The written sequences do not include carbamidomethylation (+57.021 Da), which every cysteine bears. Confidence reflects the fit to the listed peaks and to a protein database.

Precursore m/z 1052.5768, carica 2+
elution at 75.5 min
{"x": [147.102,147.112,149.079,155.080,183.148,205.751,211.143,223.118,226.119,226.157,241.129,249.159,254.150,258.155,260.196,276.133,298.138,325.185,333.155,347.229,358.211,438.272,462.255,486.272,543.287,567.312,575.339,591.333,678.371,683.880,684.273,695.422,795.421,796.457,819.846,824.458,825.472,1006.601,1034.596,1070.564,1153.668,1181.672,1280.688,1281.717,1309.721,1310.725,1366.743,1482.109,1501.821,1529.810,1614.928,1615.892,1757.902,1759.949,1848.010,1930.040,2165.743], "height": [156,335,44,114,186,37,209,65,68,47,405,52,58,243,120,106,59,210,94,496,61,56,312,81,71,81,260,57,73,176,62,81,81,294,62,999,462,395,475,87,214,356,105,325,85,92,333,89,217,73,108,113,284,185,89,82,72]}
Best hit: TRPINLEPIFQGYIDSLK
Confidence: 0.99
Mods: none | Monoisotopic mass: 2103.1364 Da | Explained intensity: 73% | Protein: Keratin, type II cytoskeletal 2 epidermal (KRT2, P35908) | Position in protein: 220-237 | Precursor neutral mass: 2103.139 Da | Order not fixed by the main ion series: T1-R2, P3-L6, P8-I9
Fragment annotation: y1 = 147.112 | int PI-CO = 183.148 | int PI = 211.143 | b2-NH3 = 241.129 | b2 = 258.155 | y2 = 260.196 | int FQ = 276.133 | int PIN = 325.185 | int FQG = 333.155 | y3 = 347.229 | int PIF = 358.211 | int PINL = 438.272 | y4 = 462.255 | int PIFQ = 486.272 | int PINLE = 567.312 | y5 = 575.339 | b10^2+ = 591.333 | b12^2+ = 683.880 | b6 = 695.422 | y7 = 795.421 | b7 = 824.458 | a9 = 1006.601 | b9 = 1034.596 | y9 = 1070.564 | a10 = 1153.668 | b10 = 1181.672 | y11 = 1280.688 | b11 = 1309.721 | b11 iso1 = 1310.725 | b12 = 1366.743 | a13 = 1501.821 | b13 = 1529.810 | b15 = 1757.902

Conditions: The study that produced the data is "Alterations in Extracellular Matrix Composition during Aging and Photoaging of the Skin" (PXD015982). Species: Homo sapiens. Sample conditions: material: skin, forearm (sun-exposed); extract: insoluble ECM fraction (CNBr digest). Cleavage enzyme: trypsin. Spectra were acquired by HCD fragmentation; the instrument was LTQ Orbitrap Velos.